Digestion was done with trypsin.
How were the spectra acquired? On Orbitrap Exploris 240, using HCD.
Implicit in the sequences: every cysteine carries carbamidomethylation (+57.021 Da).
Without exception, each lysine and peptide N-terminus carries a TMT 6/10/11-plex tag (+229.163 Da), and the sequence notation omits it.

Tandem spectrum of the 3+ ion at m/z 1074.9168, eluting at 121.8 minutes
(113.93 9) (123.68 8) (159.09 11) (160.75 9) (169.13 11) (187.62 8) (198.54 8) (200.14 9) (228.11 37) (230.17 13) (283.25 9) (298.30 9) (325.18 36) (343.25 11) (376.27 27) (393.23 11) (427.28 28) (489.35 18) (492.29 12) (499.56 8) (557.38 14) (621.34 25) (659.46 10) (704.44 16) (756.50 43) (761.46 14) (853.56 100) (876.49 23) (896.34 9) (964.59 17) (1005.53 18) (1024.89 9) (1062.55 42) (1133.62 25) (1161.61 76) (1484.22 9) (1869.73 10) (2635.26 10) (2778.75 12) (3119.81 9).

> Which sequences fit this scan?
#1 ITIFGDEGVPVQVDGEAWVQPPGIIK 99%

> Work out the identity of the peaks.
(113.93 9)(unassigned) (123.68 8)(unassigned) (159.09 11)(immonium W) (160.75 9)(unassigned) (169.13 11)(unassigned) (187.62 8)(unassigned) (198.54 8)(unassigned) (200.14 9)(unassigned) (228.11 37)(unassigned) (230.17 13)(intact tag) (283.25 9)(unassigned) (298.30 9)(unassigned) (325.18 36)(int PVQ) (343.25 11)(b1) (376.27 27)(y1) (393.23 11)(unassigned) (427.28 28)(y6 2+) (489.35 18)(y2) (492.29 12)(unassigned) (499.56 8)(unassigned) (557.38 14)(b3) (621.34 25)(unassigned) (659.46 10)(y4) (704.44 16)(b4) (756.50 43)(y5) (761.46 14)(b5) (853.56 100)(y6) (876.49 23)(b6) (896.34 9)(unassigned) (964.59 17)(y7-NH3) (1005.53 18)(b7) (1024.89 9)(unassigned) (1062.55 42)(b8) (1133.62 25)(a9) (1161.61 76)(b9) (1484.22 9)(unassigned) (1869.73 10)(unassigned) (2635.26 10)(unassigned) (2778.75 12)(unassigned) (3119.81 9)(unassigned).